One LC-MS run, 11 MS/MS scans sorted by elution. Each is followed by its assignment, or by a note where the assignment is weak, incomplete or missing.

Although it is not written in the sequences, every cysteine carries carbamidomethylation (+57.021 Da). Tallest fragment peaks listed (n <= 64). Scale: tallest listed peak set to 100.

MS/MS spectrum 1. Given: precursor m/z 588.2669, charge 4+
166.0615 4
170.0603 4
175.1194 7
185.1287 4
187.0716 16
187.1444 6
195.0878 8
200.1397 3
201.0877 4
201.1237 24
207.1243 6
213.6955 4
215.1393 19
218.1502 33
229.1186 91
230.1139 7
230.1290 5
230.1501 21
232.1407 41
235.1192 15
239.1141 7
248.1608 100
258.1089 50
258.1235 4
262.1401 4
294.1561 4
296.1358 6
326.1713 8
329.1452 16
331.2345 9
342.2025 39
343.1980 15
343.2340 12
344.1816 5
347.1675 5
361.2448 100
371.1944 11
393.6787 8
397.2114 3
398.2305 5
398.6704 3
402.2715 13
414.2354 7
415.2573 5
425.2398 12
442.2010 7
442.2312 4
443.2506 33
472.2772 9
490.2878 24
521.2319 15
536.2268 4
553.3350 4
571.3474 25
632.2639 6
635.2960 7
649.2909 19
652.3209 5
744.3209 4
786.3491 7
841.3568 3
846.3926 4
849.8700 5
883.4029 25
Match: WATHGVPNHENSHPHQSSN[+0.9840]GR
How sure: 0.99
PTMs: deamidation on N19
Bonds covered: 10 of 20
Residues the ladder does not order: W1-A2, T3-V6, P7-N8, H9-H13
Peak annotations: y1 (175.1194), a2 (230.1290), y2 (232.1407), b2 (258.1235), y3 (347.1675), y7++ (393.6787), y8++ (442.2010), y5 (521.2319), y6-NH3 (632.2639), y6 (649.2909), b6 (652.3209), y13++ (744.3209), y7 (786.3491), y15-NH3++ (841.3568), b8-NH3 (846.3926), y15++ (849.8700), y8 (883.4029)

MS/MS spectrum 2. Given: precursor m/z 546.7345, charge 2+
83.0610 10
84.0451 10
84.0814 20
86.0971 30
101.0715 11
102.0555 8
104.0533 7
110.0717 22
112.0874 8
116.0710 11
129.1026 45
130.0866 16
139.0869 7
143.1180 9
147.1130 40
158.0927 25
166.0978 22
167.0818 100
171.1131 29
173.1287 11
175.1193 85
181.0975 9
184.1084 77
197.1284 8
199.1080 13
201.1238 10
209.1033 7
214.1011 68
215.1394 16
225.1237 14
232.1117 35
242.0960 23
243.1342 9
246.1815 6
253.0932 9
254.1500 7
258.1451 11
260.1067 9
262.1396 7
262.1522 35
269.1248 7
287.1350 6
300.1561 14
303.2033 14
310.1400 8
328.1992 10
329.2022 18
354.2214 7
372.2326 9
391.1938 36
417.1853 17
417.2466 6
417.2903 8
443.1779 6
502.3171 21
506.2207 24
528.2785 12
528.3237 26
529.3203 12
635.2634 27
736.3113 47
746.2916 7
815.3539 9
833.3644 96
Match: QMPTEDESR
How sure: 0.99
PTMs: none
Bonds covered: 7 of 8
Residues the ladder does not order: Q1-M2
Peak annotations: imm(E-H2O) (84.0451), a1 (101.0715), imm(E) (102.0555), imm(M) (104.0533), imm(R-NH3) (112.0874), y1-NH3 (158.0927), y1 (175.1193), a2 (232.1117), b2-H2O (242.0960), b2 (260.1067), y2 (262.1522), y3 (391.1938), y7++ (417.1853), PTED internal (443.1779), y4 (506.2207), y5 (635.2634), y6 (736.3113), y7-H2O (815.3539), y7 (833.3644)

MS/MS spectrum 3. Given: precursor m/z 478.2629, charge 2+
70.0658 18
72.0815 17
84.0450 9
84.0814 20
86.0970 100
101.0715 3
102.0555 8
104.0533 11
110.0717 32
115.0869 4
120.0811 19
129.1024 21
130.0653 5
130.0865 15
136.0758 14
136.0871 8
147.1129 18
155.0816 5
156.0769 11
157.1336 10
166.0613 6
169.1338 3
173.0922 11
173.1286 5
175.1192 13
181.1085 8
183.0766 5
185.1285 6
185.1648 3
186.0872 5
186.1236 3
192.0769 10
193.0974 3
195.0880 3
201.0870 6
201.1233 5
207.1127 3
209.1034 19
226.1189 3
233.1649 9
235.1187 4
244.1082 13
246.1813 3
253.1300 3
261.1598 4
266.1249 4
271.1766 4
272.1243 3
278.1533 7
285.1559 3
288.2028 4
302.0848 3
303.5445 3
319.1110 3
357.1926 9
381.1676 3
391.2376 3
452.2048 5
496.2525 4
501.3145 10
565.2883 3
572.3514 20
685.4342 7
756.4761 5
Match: AHGWILMK
How sure: 0.99
PTMs: none
Bonds covered: 6 of 7
Residues the ladder does not order: A1-H2
Peak annotations: imm(K-NH3) (84.0814), imm(L/I) (86.0970), imm(M) (104.0533), imm(H) (110.0717), y1-H2O (129.1024), y1-NH3 (130.0865), y1 (147.1129), a2 (181.1085), b2 (209.1034), b3 (266.1249), y2 (278.1533), GWI internal (357.1926), HGW internal (381.1676), y3 (391.2376), b4 (452.2048), b5 (565.2883)

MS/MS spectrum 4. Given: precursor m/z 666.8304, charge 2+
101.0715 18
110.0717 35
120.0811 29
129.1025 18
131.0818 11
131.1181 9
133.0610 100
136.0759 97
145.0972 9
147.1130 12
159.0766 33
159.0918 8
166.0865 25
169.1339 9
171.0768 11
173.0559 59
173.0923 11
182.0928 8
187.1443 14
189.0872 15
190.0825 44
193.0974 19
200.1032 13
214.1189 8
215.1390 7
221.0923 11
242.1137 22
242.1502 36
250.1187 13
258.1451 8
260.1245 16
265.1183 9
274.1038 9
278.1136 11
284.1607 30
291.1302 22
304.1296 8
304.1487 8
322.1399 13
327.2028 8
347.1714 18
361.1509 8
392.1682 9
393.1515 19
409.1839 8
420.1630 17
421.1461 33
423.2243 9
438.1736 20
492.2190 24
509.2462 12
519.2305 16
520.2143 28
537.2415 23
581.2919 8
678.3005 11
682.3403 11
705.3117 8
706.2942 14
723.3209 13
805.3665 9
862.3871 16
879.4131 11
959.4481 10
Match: TGTINYTSAFEK picked at isotope +1
How sure: 0.90
PTMs: none
Bonds covered: 7 of 11
Residues the ladder does not order: T1-G2, N5-Y6, S8-A9, F10-E11
Peak annotations: imm(F) (120.0811), y1-H2O (129.1025), a2 (131.0818), imm(Y) (136.0759), y1 (147.1130), b2 (159.0766), b3-H2O (242.1137), y2-H2O (258.1451), b3 (260.1245), y3 (423.2243), y5 (581.2919), y6 (682.3403), y8 (959.4481)

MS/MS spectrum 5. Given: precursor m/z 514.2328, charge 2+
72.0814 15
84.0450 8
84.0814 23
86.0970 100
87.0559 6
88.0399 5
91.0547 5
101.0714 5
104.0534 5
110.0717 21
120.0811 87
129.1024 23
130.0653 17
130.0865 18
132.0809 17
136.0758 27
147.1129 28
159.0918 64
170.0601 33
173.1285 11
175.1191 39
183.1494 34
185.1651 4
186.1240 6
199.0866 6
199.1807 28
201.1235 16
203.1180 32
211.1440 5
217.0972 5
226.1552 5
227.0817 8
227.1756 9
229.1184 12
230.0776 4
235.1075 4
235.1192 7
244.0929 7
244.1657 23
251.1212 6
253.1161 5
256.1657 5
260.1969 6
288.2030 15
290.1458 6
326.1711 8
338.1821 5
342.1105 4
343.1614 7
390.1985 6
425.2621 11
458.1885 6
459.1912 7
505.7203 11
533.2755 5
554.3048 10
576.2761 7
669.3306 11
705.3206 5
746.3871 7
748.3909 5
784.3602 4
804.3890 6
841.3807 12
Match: WGDDEHLR
How sure: 0.99
PTMs: none
Bonds covered: 7 of 7
Residues the ladder does not order: none
Peak annotations: imm(E-H2O) (84.0450), imm(L/I) (86.0970), imm(D) (88.0399), imm(H) (110.0717), imm(W) (159.0918), y1 (175.1191), y2 (288.2030), y3 (425.2621), p-NH3++ (505.7203), y4 (554.3048), y5 (669.3306), y6 (784.3602), y7 (841.3807)

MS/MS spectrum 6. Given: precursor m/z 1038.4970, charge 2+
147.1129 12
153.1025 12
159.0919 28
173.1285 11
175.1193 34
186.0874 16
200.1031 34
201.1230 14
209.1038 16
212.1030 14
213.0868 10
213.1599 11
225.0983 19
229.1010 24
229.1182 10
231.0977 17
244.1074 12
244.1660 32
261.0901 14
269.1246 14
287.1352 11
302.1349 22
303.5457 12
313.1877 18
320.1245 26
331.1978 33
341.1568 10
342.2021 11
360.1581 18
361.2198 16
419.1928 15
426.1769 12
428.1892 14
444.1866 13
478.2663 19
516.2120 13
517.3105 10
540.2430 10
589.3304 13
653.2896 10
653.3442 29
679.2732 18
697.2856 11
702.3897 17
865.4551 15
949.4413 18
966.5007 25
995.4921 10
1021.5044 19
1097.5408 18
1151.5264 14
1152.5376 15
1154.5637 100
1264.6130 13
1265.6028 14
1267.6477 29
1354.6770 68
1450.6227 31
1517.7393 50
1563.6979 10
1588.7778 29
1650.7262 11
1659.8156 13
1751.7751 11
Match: GQTEAAYSIGMTYGQTIQR picked at isotope +1
How sure: 0.99
PTMs: none
Bonds covered: 14 of 18
Residues the ladder does not order: G1-Q2, G14-Q15, T16-Q18
Peak annotations: y1 (175.1193), b2 (186.0874), b3-H2O (269.1246), b3 (287.1352), TEA internal (302.1349), y4 (517.3105), b6-H2O (540.2430), y6 (702.3897), y7 (865.4551), y8 (966.5007), y9 (1097.5408), y10 (1154.5637), y11 (1267.6477), y12 (1354.6770), y13 (1517.7393), y14 (1588.7778), y15 (1659.8156)

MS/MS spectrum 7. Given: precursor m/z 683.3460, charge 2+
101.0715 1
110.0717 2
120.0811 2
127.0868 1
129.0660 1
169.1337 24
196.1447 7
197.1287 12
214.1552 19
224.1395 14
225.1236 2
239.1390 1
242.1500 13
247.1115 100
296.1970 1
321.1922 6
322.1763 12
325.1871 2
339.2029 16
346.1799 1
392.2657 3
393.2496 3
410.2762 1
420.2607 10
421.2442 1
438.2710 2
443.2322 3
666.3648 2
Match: FLPDIAYHFDK
How sure: 0.45
Peak annotations: imm(H) (110.0717), imm(F) (120.0811)

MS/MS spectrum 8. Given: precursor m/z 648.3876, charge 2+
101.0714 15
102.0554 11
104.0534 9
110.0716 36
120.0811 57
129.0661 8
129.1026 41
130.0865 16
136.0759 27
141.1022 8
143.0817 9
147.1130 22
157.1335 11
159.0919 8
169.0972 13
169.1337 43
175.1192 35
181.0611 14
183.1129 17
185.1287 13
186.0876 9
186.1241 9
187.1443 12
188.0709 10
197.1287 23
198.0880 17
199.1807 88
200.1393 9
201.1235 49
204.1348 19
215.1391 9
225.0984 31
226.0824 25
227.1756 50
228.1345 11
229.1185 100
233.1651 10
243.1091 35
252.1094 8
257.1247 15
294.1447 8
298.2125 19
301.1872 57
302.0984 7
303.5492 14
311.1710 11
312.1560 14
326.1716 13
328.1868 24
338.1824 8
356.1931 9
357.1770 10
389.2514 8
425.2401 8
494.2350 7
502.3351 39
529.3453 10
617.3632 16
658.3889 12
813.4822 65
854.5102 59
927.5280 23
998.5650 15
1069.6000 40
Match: LIAANPVDILTR
How sure: 0.99
PTMs: none
Bonds covered: 8 of 11
Residues the ladder does not order: P6-V7, L10-T11
Peak annotations: y1 (175.1192), a2 (199.1807), b2 (227.1756), AAN internal (257.1247), b3 (298.2125), NPV internal (311.1710), PVD internal (312.1560), VDI internal (328.1868), y3 (389.2514), PVDI internal (425.2401), y4 (502.3351), y5 (617.3632), y7 (813.4822), y8 (927.5280), y9 (998.5650), y10 (1069.6000)

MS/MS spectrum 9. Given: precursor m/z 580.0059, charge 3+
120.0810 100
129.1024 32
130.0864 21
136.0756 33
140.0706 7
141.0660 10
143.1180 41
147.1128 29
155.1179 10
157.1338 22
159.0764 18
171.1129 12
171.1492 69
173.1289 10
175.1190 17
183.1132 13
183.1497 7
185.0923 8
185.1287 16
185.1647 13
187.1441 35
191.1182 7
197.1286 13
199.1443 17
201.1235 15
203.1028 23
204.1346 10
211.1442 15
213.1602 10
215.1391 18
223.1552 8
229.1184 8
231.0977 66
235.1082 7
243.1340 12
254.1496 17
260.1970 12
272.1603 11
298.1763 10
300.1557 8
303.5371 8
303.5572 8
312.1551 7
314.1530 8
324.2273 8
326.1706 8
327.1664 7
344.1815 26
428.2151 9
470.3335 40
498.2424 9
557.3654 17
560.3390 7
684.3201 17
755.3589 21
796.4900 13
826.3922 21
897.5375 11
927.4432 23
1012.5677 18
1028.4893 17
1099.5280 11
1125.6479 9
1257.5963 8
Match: VVTELALDTGT[-18.0106]VSPLLK
How sure: 0.75
Lower-ranked matches: VVTELALDT[-18.0106]GTVSPLLK (prob. 0.05)
Same sequence; the site is what is uncertain.
Peak annotations for the leading candidate: y1-H2O (129.1024), y1-NH3 (130.0864), y1 (147.1128), a2 (171.1492), y3++ (187.1441), b2 (199.1443), y2 (260.1970), SPL internal (298.1763), ALD internal (300.1557), PLL internal (324.2273), TEL-H2O internal (326.1706), GT[-18.0106]VS internal (327.1664), TEL internal (344.1815), y4 (470.3335), y5 (557.3654), y8 (796.4900), y9 (897.5375), y10 (1012.5677), y11 (1125.6479)

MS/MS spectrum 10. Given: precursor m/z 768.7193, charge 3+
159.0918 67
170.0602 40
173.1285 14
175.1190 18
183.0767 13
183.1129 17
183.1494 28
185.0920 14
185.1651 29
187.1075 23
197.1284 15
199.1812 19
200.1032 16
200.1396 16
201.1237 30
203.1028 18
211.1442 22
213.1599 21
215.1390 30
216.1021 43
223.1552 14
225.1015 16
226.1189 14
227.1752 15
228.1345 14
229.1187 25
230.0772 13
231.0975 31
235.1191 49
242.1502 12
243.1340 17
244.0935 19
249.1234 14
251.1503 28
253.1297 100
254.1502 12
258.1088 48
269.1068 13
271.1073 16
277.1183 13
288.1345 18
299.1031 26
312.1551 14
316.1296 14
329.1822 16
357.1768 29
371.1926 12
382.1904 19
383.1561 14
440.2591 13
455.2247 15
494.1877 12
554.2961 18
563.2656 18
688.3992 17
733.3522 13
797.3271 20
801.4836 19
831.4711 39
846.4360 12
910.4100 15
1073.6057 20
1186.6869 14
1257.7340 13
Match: IVYNDQLEEVYDGVLVTTPH
How sure: 0.70
Peak annotations: a2 (185.1651), b2 (213.1599), y2-H2O (235.1191), y2 (253.1297), y4 (455.2247), y5 (554.2961), b6 (733.3522), b7 (846.4360)

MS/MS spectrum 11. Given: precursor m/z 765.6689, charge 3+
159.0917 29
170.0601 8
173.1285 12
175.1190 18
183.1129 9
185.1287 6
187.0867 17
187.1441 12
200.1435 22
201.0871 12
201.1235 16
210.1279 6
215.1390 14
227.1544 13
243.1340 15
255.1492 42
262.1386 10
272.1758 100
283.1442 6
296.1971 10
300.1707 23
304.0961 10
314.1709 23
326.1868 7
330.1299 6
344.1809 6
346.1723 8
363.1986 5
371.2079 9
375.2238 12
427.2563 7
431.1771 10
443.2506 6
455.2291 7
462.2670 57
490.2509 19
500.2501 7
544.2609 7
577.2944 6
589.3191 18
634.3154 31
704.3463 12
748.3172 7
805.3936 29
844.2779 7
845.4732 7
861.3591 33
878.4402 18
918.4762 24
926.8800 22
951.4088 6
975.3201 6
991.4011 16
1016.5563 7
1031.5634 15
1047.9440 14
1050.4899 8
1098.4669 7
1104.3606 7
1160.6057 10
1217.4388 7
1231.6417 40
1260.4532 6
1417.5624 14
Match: VTIEMPEEYMGDIMGDVTSR + a sodium ion in place of a proton (+21.982 Da) (site open)
How sure: 0.90
Peak annotations: a2 (173.1285), y1 (175.1190), b2-H2O (183.1129), b2 (201.1235), b3-H2O (296.1971), MGD internal (304.0961), TIE internal (344.1809), y3-NH3 (346.1723), y3 (363.1986), b4 (443.2506), y4 (462.2670), y5 (577.2944), y6 (634.3154), y13++ (748.3172), y15++ (861.3591), y8 (878.4402), y16++ (926.8800), b8 (951.4088), y17++ (991.4011), y18++ (1047.9440), y10 (1050.4899), y19++ (1098.4669), b12 (1417.5624)

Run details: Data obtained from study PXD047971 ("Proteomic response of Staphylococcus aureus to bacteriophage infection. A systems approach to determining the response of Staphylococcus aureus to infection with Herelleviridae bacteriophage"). Species sampled: Staphylococcus aureus. The sample: strain: SA191REV (sequence type 239); material: cells; medium: LB. Cleaved with trypsin. MS used: Q Exactive HF.